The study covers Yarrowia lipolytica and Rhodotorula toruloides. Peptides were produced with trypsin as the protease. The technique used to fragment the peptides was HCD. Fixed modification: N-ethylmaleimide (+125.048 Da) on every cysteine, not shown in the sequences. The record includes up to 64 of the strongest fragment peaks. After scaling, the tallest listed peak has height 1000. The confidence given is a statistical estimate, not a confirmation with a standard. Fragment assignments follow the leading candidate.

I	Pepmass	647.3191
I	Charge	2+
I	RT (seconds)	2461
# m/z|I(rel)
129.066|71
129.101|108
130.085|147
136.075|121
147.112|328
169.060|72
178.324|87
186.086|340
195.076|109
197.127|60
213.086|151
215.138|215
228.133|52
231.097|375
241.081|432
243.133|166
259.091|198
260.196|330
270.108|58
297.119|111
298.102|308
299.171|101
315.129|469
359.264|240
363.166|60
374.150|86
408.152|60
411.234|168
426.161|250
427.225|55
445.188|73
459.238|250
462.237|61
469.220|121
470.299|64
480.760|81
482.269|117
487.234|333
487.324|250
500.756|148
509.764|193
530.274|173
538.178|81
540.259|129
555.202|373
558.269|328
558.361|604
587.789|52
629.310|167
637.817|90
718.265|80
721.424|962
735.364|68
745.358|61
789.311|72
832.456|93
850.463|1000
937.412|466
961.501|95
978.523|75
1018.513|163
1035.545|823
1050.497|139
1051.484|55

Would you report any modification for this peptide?
None to report.

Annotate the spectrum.
y_1 +K 147.112 | y_2 +L 260.196 | y_3 +V 359.264 | y_4 +Q 487.324 | y_5 +A 558.361 | y_6 +Y 721.424 | y_7 +E 850.463 | y_8 +Q 978.523 | y_9 +G 1035.545 | b_2 +EE 259.091 | y_1-H2O 129.101 | y_1-NH3 130.085 | y_4-NH3 470.299 | y_7-H2O 832.456 | y_8-NH3 961.501 | y_8-H2O²⁺ 480.760 | y_9-NH3 1018.513 | y_9-NH3²⁺ 509.764 | b_2-H2O 241.081 | b_3-H2O 298.102 | b_4-H2O 426.161 | b_5-H2O 555.202 | b_6-H2O 718.265 | b_7-H2O 789.311 | a_2 231.097 | int GQ 186.086 | int QV 228.133 | int EGQ-H2O 297.119 | int AQV 299.171 | int EGQ 315.129 | int YAQ 363.166 | int YAQV 462.237 | Y immonium 136.075

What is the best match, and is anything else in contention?
EEGQEYAQVLK, 99%